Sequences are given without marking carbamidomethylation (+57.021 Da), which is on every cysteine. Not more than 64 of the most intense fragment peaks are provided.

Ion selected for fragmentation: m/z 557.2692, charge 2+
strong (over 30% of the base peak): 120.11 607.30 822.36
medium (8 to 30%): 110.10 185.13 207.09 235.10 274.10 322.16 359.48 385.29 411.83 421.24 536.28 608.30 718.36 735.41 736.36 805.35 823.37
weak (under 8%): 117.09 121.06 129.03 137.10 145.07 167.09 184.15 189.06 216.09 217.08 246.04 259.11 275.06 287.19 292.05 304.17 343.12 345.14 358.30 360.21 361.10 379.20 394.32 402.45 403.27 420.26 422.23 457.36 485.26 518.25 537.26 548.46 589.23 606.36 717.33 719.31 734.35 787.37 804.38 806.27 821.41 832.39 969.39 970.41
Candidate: GSFSQADVHR(+10.01)
Conf.: very high
Not ruled out: -
Modifications: a heavy SILAC label on R10 | Theoretical neutral mass: 1112.5238 Da | Error: +0.0 ppm | Bonds covered: 8 of 9 | Protein match: Transcription factor p65 (RELA, Q04206) | Protein positions: 237-246 | Organism: Homo sapiens | Observed mass: 1112.524 Da
Ions assigned:
Imm-H 110.10
a2+ 117.09
Imm-F 120.11
b2+ 145.07
y1-H2O+ 167.09
y1+ 185.13
b3-H2O+ 274.10
b3+ 292.05
y2+ 322.16
b4-H2O+ 361.10
b4+ 379.20
y3-H2O+ 403.27
y7++ 411.83
y3+ 421.24
y3+ iso1 422.23
y8++ 485.26
y4-H2O+ 518.25
y4+ 536.28
y4+ iso1 537.26
y5-H2O+ 589.23
y5+ 607.30
y5+ iso1 608.30
y6-H2O+ 717.33
y6-NH3+ 718.36
y6-NH3+ iso1 719.31
y6+ 735.41
y6+ iso1 736.36
y7-H2O+ 804.38
y7-NH3+ 805.35
y7-NH3+ iso1 806.27
y7+ 822.36
y7+ iso1 823.37
y8+ 969.39
y8+ iso1 970.41

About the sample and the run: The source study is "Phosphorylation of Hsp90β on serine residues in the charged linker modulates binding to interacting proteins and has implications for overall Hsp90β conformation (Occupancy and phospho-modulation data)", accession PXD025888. Taxonomy: Homo sapiens. Data acquired on Orbitrap Fusion. MS2 resolution: low (0.5 m/z tolerance).